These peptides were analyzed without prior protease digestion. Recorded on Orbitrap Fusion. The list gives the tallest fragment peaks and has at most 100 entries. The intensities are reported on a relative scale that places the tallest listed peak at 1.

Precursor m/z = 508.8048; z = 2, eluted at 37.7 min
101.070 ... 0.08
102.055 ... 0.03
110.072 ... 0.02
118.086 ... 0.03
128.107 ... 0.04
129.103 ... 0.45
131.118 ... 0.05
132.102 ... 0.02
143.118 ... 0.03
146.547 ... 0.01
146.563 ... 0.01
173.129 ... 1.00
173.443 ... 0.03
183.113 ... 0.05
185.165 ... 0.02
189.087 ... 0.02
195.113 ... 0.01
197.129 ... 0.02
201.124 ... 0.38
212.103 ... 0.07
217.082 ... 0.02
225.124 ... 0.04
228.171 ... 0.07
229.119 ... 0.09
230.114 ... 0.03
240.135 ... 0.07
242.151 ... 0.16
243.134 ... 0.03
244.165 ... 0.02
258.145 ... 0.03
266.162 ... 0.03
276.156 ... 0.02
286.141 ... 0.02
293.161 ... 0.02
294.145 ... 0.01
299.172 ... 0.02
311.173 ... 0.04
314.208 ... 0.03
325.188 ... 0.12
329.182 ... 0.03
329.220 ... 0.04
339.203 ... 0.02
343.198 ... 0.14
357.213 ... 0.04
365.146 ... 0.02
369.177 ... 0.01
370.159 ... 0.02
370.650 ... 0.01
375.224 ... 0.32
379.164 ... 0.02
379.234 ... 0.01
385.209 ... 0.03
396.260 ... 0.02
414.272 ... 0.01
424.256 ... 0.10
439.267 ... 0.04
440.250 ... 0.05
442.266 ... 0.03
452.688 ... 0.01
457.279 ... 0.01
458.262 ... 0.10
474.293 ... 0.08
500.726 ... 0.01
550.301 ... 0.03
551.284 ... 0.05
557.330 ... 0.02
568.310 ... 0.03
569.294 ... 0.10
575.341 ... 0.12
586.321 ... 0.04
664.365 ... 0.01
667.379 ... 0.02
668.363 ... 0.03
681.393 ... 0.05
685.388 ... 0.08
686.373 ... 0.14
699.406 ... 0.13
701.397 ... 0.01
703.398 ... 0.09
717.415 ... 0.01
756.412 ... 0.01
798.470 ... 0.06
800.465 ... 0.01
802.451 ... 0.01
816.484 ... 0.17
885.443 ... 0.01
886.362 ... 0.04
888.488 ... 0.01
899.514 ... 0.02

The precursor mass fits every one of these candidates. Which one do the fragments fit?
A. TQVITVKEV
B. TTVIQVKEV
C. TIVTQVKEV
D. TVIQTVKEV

Best fit: D
Matched ions (b and y): 8 for A, 4 for B, 7 for C and 10 for D.

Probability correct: 99%
Labelled peaks:
- 173.129: a(2)
- 201.124: b(2)
- 375.224: y(3)
- 816.484: y(7)
- 242.151: int. IQ
- 343.198: y(6)-H2O^2
- 686.373: y(6)-NH3
- 575.341: y(5)
- 458.262: int. TVKE
- 424.256: b(4)-H2O
- 229.119: y(2)-H2O
- 703.398: y(6)
- 101.070: imm Q
- 685.388: y(6)-H2O
- 474.293: y(4)
- 240.135: int. KE-H2O
- 212.103: int. QT-H2O
- 228.171: int. VK
- 798.470: y(7)-H2O
- 183.113: b(2)-H2O
- 311.173: int. QTV-H2O
- 357.213: y(3)-H2O
- 329.220: int. TVK
- 230.114: int. QT
- 118.086: y(1)
- 442.266: b(4)
- 258.145: int. KE
- 329.182: int. QTV
- 102.055: imm E
- 314.208: b(3)
- 557.330: y(5)-H2O
- 899.514: b(8)
- 457.279: int. QTVK
- 414.272: a(4)